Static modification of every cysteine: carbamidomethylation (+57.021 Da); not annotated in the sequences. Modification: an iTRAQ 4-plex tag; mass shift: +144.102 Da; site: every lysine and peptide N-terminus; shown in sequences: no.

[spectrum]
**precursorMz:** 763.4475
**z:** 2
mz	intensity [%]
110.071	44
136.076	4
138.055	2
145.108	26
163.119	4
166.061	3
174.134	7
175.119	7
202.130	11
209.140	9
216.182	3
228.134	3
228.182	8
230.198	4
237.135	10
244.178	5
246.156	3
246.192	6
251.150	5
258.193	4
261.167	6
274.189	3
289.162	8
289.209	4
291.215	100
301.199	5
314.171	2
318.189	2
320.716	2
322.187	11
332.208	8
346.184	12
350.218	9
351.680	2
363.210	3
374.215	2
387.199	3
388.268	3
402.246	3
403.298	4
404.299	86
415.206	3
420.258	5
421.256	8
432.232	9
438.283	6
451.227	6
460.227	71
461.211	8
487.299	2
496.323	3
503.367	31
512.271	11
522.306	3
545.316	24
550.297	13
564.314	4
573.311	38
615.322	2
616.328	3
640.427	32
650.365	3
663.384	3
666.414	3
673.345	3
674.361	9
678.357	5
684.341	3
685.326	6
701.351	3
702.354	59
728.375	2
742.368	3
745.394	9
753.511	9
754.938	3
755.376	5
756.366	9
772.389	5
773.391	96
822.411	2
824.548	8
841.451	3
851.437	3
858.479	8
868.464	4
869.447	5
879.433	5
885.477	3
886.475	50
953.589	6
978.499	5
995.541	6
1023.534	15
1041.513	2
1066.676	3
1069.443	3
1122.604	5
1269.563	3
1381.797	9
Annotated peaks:
291.22: y1
404.30: y2
503.37: y3
640.43: y4
753.51: y5
824.55: y6
953.59: y7
1066.68: y8
202.13: b1
289.16: b2
346.18: b3
460.23: b4
573.31: b5
702.35: b6
773.39: b7
886.48: b8
1023.53: b9
512.27: b9^2
1122.60: b10
274.19: y1-17
684.34: b6-18
685.33: b6-17
755.38: b7-18
756.37: b7-17
868.46: b8-18
869.45: b8-17
174.13: a1
261.17: a2
318.19: a3
432.23: a4
545.32: a5
674.36: a6
745.39: a7
858.48: a8
995.54: a9
754.94: p-17^2
209.14: internal HV-28
228.13: internal NL
237.14: internal HV
251.15: internal IH
314.17: internal LEA
322.19: internal AIH
350.22: internal IHV
421.26: internal AIHV
451.23: internal EAIH
110.07: H immonium
145.11: intact tag
Candidate: GSGNLEAIHVIK
Assignment confidence: confident
Molecular formula: C62[13C]6H116N18[15N]2O19 | Error: -4.1 ppm | Intensity explained: 81% | Bonds covered: 11 of 11 | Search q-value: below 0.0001 | Precursor neutral mass: 1524.880 Da | Stretches of unproven order: none

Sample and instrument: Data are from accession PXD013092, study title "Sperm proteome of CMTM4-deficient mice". Biological source: Mus musculus. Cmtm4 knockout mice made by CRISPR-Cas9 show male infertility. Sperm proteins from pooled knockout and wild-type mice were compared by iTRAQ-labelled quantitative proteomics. Sample conditions: material: sperm; itraq mix: Cmtm4 knockout and wild type. Proteolysis was carried out with trypsin. Spectrometer: Q Exactive.